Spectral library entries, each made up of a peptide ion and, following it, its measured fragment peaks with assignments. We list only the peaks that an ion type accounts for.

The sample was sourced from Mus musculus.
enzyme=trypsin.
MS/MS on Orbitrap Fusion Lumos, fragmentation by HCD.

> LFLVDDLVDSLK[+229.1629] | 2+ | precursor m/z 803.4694
120.0807 [29%] <immonium F>
183.1126 [2%] <SL-H2O internal>
185.1646 [13%] <LV-CO internal>
201.1232 [3%] <SL internal>
213.1596 [9%] <LV internal>
215.1025 [4%] <VD internal>
229.1182 [5%] <DL internal>
230.1700 [28%] <cleaved tag>
231.0609 [2%] <DD internal>
233.1646 [78%] <a(2)>
261.1596 [100%] <b(2)>
298.1398 [2%] <DSL-H2O internal>
316.1502 [3%] <DSL internal>
328.1866 [8%] <LVD internal>
330.1296 [13%] <VDD internal>
344.1453 [16%] <DDL internal>
360.2281 [4%] <FLV internal>
374.2438 [24%] <b(3)>
376.2757 [61%] <y(1)>
415.2187 [4%] <LVDS internal>
443.2136 [16%] <LVDD internal>
475.2549 [3%] <FLVD internal>
489.3598 [24%] <y(2)>
558.3811 [2%] <y(3)-H2O>
576.3917 [86%] <y(3)>
673.4078 [5%] <y(4)-H2O>
674.3940 [3%] <y(4)-NH3>
691.4183 [87%] <y(4)>
703.3653 [5%] <b(6)>
772.4755 [3%] <y(5)-H2O>
790.4866 [66%] <y(5)>
903.5701 [27%] <y(6)>
1018.5966 [24%] <y(7)>
1115.6132 [6%] <y(8)-H2O>
1133.6238 [49%] <y(8)>
1214.6777 [3%] <y(9)-H2O>
1232.6925 [25%] <y(9)>
1345.7758 [8%] <y(10)>
Reliability: 99%

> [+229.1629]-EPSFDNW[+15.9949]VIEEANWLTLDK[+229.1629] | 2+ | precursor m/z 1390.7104
120.0806 [12%] <immonium F>
159.0915 [13%] <immonium W>
230.1700 [100%] <cleaved tag>
331.2184 [29%] <a(1)>
359.2129 [58%] <b(1)>
376.2758 [89%] <y(1)>
447.1864 [9%] <PSFD internal>
491.3038 [32%] <y(2)>
604.3889 [23%] <y(3)>
690.3638 [10%] <b(4)>
705.4341 [28%] <y(4)>
763.3029 [13%] <PSFDNW[+15.9949] internal>
805.3940 [57%] <b(5)>
818.5167 [17%] <y(5)>
919.4389 [28%] <b(6)>
1004.5978 [17%] <y(6)>
1118.6443 [12%] <y(7)>
1121.5094 [31%] <b(7)>
1220.5793 [22%] <b(8)>
1333.6625 [17%] <b(9)>
Reliability: 90%

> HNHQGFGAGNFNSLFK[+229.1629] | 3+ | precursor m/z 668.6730
120.0807 [26%] <immonium F>
202.0822 [2%] <NS internal>
230.1701 [15%] <cleaved tag>
234.1237 [3%] <NF-CO internal>
235.0825 [4%] <b(2)-NH3>
252.1089 [16%] <b(2)>
262.1187 [7%] <NF internal>
266.1247 [4%] <HQ internal>
287.6277 [7%] <b(5)++>
361.1621 [3%] <b(6)++>
371.1576 [18%] <b(3)-H2O>
372.1411 [2%] <b(3)-NH3>
376.2758 [44%] <y(1)>
380.1678 [3%] <NHQ internal>
381.1597 [3%] <b(7)-NH3++>
389.1681 [5%] <b(3)>
389.6729 [17%] <b(7)++>
425.1914 [8%] <b(8)++>
453.7020 [9%] <b(9)++>
500.1999 [2%] <b(4)-NH3>
502.2098 [3%] <b(10)-NH3++>
510.7236 [14%] <b(10)++>
517.2267 [8%] <b(4)>
523.3442 [100%] <y(2)>
574.2482 [6%] <b(5)>
584.2577 [6%] <b(11)++>
636.4280 [24%] <y(3)>
641.2799 [3%] <b(12)++>
693.3214 [4%] <a(6)>
704.2900 [3%] <b(6)-NH3>
705.4492 [3%] <y(4)-H2O>
721.3163 [8%] <b(6)>
723.4600 [31%] <y(4)>
761.3105 [3%] <b(7)-NH3>
778.3375 [7%] <b(7)>
820.4767 [8%] <y(5)-NH3>
821.3799 [3%] <a(8)>
837.5026 [18%] <y(5)>
849.3751 [7%] <b(8)>
889.3699 [2%] <b(9)-NH3>
906.3958 [8%] <b(9)>
967.5457 [3%] <y(6)-NH3>
984.5702 [4%] <y(6)>
1003.4126 [4%] <b(10)-NH3>
1020.4381 [13%] <b(10)>
Reliability: 99%